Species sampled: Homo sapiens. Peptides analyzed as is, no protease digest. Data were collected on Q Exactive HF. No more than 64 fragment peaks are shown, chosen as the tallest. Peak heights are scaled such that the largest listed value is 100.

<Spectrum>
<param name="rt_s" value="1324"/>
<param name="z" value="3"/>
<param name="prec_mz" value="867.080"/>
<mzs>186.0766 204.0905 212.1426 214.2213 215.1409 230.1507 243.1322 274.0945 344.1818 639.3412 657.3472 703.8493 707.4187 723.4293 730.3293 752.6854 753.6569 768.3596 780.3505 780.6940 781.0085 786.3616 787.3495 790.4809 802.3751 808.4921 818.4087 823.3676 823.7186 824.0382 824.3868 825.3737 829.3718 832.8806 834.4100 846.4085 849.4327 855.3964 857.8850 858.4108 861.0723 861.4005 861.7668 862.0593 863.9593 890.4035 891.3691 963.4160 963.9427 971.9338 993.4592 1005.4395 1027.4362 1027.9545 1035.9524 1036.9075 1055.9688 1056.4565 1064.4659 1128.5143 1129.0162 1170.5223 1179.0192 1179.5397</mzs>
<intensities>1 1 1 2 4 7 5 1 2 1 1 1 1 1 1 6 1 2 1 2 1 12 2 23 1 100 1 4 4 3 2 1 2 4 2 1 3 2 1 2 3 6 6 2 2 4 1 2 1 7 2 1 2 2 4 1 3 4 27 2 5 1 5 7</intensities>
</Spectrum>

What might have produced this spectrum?
IETKGQYDEEEMTMQQAKRRQ
Confidence: high
Other contenders: none

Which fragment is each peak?
215.1409 a2, 230.1507 y3(2+), 243.1322 b2, 344.1818 b3, 639.3412 y10(2+), 657.3472 b6, 703.8493 y11(2+), 752.6854 y18(3+), 768.3596 y12(2+), 786.3616 y19(3+), 802.3751 b7-H2O, 824.3868 y13-NH3(2+), 829.3718 y20(3+), 832.8806 y13(2+), 861.0723 precursor-H2O(3+), 861.4005 precursor-NH3(3+), 890.4035 y14(2+), 963.4160 y15-NH3(2+), 971.9338 y15(2+), 1027.4362 y16-NH3(2+), 1027.9545 y16-NH3(2+)+i, 1035.9524 y16(2+), 1055.9688 y17-NH3(2+), 1056.4565 y17-NH3(2+)+i, 1064.4659 b9, 1128.5143 y18(2+), 1129.0162 y18(2+)+i, 1170.5223 y19-NH3(2+), 1179.0192 y19(2+), 1179.5397 y19(2+)+i